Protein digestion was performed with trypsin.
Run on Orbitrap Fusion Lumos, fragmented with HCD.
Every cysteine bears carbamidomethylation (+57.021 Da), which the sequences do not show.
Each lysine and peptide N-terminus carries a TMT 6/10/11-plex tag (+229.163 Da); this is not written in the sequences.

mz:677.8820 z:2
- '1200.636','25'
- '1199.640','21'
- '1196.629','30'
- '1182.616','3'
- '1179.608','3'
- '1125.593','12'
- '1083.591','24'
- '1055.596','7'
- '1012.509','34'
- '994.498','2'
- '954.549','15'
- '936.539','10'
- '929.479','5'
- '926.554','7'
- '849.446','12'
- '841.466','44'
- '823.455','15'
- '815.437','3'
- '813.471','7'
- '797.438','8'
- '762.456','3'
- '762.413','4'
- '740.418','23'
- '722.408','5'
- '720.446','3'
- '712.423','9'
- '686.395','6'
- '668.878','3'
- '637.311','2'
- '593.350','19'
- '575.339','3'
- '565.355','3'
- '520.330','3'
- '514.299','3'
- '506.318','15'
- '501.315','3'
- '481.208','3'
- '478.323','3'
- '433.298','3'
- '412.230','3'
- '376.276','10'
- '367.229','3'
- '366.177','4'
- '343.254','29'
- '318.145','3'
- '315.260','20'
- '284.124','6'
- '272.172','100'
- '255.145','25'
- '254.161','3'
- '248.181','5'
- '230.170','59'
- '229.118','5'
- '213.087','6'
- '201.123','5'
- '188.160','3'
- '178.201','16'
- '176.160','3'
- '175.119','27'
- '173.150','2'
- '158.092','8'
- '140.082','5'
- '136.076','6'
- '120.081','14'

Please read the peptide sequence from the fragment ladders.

The neutral mass of the precursor (m/z 677.8820, 2+) is 1353.749 Da.

For the y series, read from the C-terminus and start from water plus a proton (19.018):
y1 175.119: +156.101 = R
y2 272.172: +97.053 = P
y4 514.299: +242.127 = a gap that may be E + L/I (this step gives no order)
y6 762.413: +248.114 = a gap that may be F + T (this step gives no order)
y7 849.446: +87.033 = S
y8 1012.509: +163.063 = Y
Last y -> MH+ (whole peptide): 342.25 = L/I with the terminal +229.16

Starting from a proton (1.007), the b series reads from the N-terminus:
b1 343.254: +342.247 = L/I with the terminal +229.16
b2 506.318: +163.064 = Y
b3 593.350: +87.032 = S
b4 740.418: +147.068 = F
b5 841.466: +101.048 = T
b6 954.549: +113.083 = L/I
b7 1083.591: +129.042 = E
Gap from the last b ion to MH+ - H2O: 253.16 = a gap that may be P + R (this step gives no order)

The spectrum matches IYSFTLEPR, whose calculated mass is 1353.750 Da. The steps do not tell L from I, so the letters chosen there are not shown by the ladders.

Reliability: 99%
Annotated peaks: F immonium (120.081) | Y immonium (136.076) | y_1-NH3 (158.092) | y_1 (175.119) | tag ion (230.170) | y_2-H2O (254.161) | y_2-NH3 (255.145) | y_2 (272.172) | a_1 (315.260) | b_1 (343.254) | a_2 (478.323) | b_2 (506.318) | y_4 (514.299) | a_3 (565.355) | b_3-H2O (575.339) | b_3 (593.350) | precursor-H2O++ (668.878) | a_4 (712.423) | b_4-H2O (722.408) | b_4 (740.418) | y_6 (762.413) | a_5 (813.471) | b_5-H2O (823.455) | b_5 (841.466) | y_7 (849.446) | a_6 (926.554) | b_6-H2O (936.539) | b_6 (954.549) | y_8-H2O (994.498) | y_8 (1012.509) | a_7 (1055.596) | b_7 (1083.591)